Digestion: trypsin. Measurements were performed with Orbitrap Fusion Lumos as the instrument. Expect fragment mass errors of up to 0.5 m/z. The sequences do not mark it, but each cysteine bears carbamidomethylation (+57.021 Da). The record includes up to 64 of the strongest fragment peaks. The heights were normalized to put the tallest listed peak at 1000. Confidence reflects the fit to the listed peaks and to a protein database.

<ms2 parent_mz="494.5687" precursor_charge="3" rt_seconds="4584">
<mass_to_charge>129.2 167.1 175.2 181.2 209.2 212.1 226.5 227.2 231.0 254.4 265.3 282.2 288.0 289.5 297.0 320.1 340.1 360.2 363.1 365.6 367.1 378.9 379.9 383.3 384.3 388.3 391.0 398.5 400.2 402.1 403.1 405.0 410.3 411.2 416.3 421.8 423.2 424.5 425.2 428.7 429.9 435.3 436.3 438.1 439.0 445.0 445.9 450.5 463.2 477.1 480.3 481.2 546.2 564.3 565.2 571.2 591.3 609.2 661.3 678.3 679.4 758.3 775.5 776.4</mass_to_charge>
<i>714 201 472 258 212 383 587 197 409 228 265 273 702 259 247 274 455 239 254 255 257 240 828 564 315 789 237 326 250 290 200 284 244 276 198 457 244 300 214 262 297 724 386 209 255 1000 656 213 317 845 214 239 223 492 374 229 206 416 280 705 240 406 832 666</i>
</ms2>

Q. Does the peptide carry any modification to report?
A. Yes. Reportable: phosphorylation on S4.

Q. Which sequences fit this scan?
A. AKNS[Phospho]PEPNEFLR - 0.99

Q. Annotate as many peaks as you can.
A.
| m/z | ion |
|---|---|
| 775.5 | y6 |
| 388.3 | y6++ |
| 435.3 | y3 |
| 678.3 | y5 |
| 288.0 | y2 |
| 383.3 | b4-H3PO4 |
| 564.3 | y4 |
| 175.2 | y1 |
| 661.3 | y5-NH3 |
| 679.4 | y5 isotope |
| 481.2 | b4 |
| 546.2 | y4-H2O |
| 480.3 | b5-H3PO4 |

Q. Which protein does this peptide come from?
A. AP-3 complex subunit delta (APL5, Q08951), residues 915 to 926.